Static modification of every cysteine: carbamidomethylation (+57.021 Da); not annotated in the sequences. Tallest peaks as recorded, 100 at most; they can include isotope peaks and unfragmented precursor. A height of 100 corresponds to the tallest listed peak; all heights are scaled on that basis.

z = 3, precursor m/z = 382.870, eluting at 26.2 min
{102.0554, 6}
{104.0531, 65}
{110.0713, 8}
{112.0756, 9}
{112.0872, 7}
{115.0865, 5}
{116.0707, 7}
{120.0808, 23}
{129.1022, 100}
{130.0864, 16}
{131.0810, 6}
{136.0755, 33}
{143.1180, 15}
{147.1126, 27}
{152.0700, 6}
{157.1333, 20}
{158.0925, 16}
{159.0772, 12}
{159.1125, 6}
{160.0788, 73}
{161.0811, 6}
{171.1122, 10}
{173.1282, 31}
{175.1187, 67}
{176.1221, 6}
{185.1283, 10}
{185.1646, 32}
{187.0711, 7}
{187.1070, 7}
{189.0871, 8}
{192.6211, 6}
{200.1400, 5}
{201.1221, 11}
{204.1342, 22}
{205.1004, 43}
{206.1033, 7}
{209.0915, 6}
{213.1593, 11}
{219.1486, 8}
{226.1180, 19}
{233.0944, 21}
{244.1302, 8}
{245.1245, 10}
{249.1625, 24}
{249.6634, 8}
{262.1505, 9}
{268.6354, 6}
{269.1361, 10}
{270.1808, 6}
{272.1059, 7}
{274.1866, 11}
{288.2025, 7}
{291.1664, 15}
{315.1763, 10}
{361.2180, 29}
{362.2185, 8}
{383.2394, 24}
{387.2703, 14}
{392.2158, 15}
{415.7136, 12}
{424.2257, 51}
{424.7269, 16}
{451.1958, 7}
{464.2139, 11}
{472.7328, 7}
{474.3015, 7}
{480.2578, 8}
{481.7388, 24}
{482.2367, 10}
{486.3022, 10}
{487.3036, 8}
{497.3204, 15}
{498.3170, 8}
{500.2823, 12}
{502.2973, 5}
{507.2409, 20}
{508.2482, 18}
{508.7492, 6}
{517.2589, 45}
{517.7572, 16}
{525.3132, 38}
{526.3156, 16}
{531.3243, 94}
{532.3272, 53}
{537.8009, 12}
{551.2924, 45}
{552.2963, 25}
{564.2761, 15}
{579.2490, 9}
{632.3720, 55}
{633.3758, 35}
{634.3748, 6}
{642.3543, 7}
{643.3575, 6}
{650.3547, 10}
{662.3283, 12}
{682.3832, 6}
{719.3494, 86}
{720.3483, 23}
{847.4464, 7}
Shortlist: {"IADKGCDIVR": "99%"}
Modifications: only the fixed ones | Theoretical neutral mass: 1145.5863 Da | Protein's organism: Marchantia polymorpha | Residues the ladder does not order: none
Fragment annotation: 112.09 imm(R-NH3); 157.13 a2; 158.09 y1-NH3; 175.12 y1; 176.12 y1 iso1; 185.13 b2; 274.19 y2; 387.27 y3; 415.71 y7-NH3++; 424.23 y7++; 424.73 y7++ iso1; 472.73 y8-H2O++; 481.74 y8++; 482.24 y8++ iso1; 502.30 y4; 517.26 y9++; 517.76 y9++ iso1; 662.33 y5; 719.35 y6; 720.35 y6 iso1; 847.45 y7

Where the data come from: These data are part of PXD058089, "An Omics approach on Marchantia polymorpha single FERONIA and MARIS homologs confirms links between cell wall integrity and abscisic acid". This one is from Marchantia polymorpha. Experimental condition: run type: fraction series; material: thallus with rhizoids; pooled conditions: Tak-1, Tak-2, Mpfer-1, Mpmri-1; extract: strong cation exchange fractionation; fraction: SCX fraction 8. Protease: trypsin. The spectra come from Q Exactive Plus, and fragmentation was by HCD.